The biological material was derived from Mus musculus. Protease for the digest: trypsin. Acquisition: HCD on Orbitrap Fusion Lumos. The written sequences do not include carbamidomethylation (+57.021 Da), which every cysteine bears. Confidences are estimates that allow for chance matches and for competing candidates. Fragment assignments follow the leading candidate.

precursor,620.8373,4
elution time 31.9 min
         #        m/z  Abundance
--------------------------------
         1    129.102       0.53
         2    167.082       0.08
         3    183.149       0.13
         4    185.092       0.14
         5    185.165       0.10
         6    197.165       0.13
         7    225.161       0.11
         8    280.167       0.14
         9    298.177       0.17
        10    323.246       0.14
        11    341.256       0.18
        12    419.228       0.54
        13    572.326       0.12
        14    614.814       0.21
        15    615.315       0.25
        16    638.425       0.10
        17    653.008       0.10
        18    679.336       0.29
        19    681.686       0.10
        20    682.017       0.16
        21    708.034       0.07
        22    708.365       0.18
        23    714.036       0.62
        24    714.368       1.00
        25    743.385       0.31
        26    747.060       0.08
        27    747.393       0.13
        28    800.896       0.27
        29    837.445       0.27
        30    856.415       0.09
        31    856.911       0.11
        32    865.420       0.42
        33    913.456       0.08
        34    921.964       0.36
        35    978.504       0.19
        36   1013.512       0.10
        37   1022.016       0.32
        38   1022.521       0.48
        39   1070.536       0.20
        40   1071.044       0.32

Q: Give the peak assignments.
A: y5 (572.326), y7 (837.445), y7²⁺ (419.228), y10²⁺ (614.814), y11²⁺ (679.336), y12²⁺ (743.385), y13²⁺ (800.896), y14²⁺ (865.420), y15²⁺ (921.964), y16²⁺ (978.504), y17²⁺ (1022.016), y17³⁺ (681.686), y18²⁺ (1070.536), y18³⁺ (714.036), y19³⁺ (747.060), b3 (341.256), b6 (638.425), y14-H2O²⁺ (856.415), y14-NH3²⁺ (856.911), y15-NH3²⁺ (913.456), y17-NH3²⁺ (1013.512), b2-NH3 (225.161), b3-H2O (323.246), internal PS-H2O (167.082), internal PS (185.092), internal PSL-H2O (280.167), internal PSL (298.177), y10²⁺ iso1 (615.315), y17³⁺ iso1 (682.017), y18³⁺ iso1 (714.368), y19³⁺ iso1 (747.393), y17²⁺ iso1 (1022.521), y18²⁺ iso1 (1071.044)

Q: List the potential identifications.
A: KLVPSLLEDKEYLDHQSGRPR
Confidence: secure

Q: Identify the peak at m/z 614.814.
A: m/z 614.814 represents y10²⁺, namely the last 10 residues (YLDHQSGRPR), charge 2+.